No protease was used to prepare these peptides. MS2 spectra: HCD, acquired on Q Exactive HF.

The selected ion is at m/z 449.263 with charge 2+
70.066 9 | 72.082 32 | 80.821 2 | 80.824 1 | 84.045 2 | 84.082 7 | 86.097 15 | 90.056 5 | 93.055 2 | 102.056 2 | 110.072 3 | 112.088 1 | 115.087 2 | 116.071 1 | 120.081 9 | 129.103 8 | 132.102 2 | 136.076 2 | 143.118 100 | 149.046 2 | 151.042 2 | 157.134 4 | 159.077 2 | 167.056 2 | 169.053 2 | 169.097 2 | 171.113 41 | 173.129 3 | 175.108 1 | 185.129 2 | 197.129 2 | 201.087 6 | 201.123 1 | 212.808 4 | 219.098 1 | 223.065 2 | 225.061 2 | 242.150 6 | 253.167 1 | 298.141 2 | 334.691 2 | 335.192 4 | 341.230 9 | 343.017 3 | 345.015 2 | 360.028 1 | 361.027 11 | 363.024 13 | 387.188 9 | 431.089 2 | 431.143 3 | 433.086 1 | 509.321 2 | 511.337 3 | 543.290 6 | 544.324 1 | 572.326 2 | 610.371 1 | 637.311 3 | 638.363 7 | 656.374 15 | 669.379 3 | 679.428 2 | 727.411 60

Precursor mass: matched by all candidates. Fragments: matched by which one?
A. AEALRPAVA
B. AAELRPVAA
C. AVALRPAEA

C
b and y ions matched in the spectrum: 3 for A, 2 for B and 10 for C.

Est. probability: 99%
Identified fragments:
* 70.066 = immonium P
* 72.082 = immonium V
* 84.045 = immonium E-H2O
* 86.097 = immonium L/I
* 90.056 = y1
* 102.056 = immonium E
* 112.088 = immonium R-NH3
* 143.118 = a2
* 157.134 = internal AL-CO
* 169.097 = internal PA
* 171.113 = b2
* 185.129 = internal AL
* 201.087 = y2-H2O
* 219.098 = y2
* 242.150 = b3
* 298.141 = internal PAE
* 341.230 = internal ALR
* 387.188 = y4
* 511.337 = b5
* 543.290 = y5
* 638.363 = y6-H2O
* 656.374 = y6
* 679.428 = b7
* 727.411 = y7